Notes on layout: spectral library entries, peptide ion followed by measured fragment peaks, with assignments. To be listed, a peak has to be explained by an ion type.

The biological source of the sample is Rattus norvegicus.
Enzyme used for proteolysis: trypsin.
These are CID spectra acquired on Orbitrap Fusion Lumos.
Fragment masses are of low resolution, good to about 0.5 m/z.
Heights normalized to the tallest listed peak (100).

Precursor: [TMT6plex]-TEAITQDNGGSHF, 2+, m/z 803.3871
285.13 6 y2-H2O
303.16 15 y2
331.25 6 b1
460.24 13 b2
504.29 9 y5
531.33 14 b3
600.25 6 y6-H2O
601.22 8 y6-NH3
618.18 48 y6
644.36 45 b4
720.94 69 b12(2+)
733.26 10 y7
745.42 21 b5
794.58 100 precursor-H2O(2+)
844.30 6 y8-NH3
855.53 8 b6-H2O
873.45 14 b6
962.43 17 y9
988.51 83 b7
1075.54 7 y10
1102.67 21 b8
1146.51 13 y11
1159.55 14 b9
1216.63 22 b10
1275.62 11 y12
1285.60 20 b11-H2O
1303.64 55 b11
1304.72 6 b11 isotope
Certainty: 99%

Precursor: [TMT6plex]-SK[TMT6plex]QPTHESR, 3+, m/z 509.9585
175.14 3 y1
262.14 36 y2
337.87 3 b2(2+)
401.77 11 b3(2+)
491.87 11 b5-H2O(2+)
501.17 21 b5(2+)
504.23 31 precursor-H2O(3+)
569.31 17 b6(2+)
606.42 3 y8(2+)
633.95 100 b7(2+)
677.33 12 b8(2+)
726.27 5 y6
727.30 2 y6 isotope
Certainty: 99%

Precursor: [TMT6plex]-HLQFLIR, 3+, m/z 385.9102
175.15 8 y1
274.55 12 y4(2+)
288.22 13 y2
304.79 99 b3(2+)
367.20 64 b1
378.14 27 b4(2+)
380.22 58 precursor-H2O(3+)
401.22 18 y3
402.23 6 y3 isotope
480.25 32 b2
548.26 100 y4
549.22 21 y4 isotope
608.29 12 b3
676.36 12 y5
Certainty: 98%

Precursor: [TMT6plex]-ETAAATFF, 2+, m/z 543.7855
313.16 50 y2
414.17 20 y3
485.17 10 y4
531.27 7 b3
534.79 93 precursor-H2O(2+)
602.25 7 b4
673.31 35 b5
756.39 26 b6-H2O
774.37 100 b6
921.46 21 b7
Certainty: 99%